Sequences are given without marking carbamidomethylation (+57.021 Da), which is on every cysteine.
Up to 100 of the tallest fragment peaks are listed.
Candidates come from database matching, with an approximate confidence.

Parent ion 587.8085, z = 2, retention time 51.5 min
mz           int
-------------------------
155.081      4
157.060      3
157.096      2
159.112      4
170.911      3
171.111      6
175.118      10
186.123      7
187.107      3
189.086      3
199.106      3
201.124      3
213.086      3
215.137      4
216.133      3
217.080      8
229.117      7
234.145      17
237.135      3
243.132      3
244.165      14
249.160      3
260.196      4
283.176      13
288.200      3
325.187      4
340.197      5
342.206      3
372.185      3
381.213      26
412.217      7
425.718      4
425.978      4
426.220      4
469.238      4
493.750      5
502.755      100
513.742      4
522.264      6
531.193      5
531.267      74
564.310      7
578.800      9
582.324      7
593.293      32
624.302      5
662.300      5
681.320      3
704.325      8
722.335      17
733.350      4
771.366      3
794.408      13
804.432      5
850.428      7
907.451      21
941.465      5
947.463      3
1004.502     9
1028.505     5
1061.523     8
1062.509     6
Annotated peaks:
y2 234.15
y3 381.21
y5 593.29
y6 722.34
y7 850.43
y7²⁺ 425.72
y8 907.45
y9 1004.50
y9²⁺ 502.76
y10 1061.52
y10²⁺ 531.27
b2 171.11
b4 325.19
b6 582.32
b8 794.41
b9 941.47
b10 1028.51
y2-H2O 216.13
y6-H2O 704.33
y9-H2O²⁺ 493.75
y10-H2O²⁺ 522.26
b6-H2O 564.31
parent-H2O²⁺ 578.80
internal GP 155.08
internal GK 186.12
internal PD 213.09
internal PGK 283.18
internal GPGK 340.20
internal PGKE 412.22
internal PGKEPD 624.30
Proposed peptide: LGPGKEPDFSK
Assignment confidence: secure
Monoisotopic mass: 1173.6030 Da | Explained intensity: 76% | Backbone bonds with an ion: 9 of 10 | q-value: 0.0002 | Protein: Pyruvate carboxylase c-terminal domain (pycA, O67484) | Residues: 414-424 | Taxon: Aquifex aeolicus | Residues whose order the peaks leave open: P7-D8

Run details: The biological source of the sample is Aquifex aeolicus. Sample conditions: strain: VF5; material: cells; medium: SME mineral medium with thiosulfate under H2/CO2; time: late exponential phase; extract: total protein extract (5% SDS), S-Trap digestion. Proteins were digested with trypsin. These are HCD spectra acquired on Q Exactive.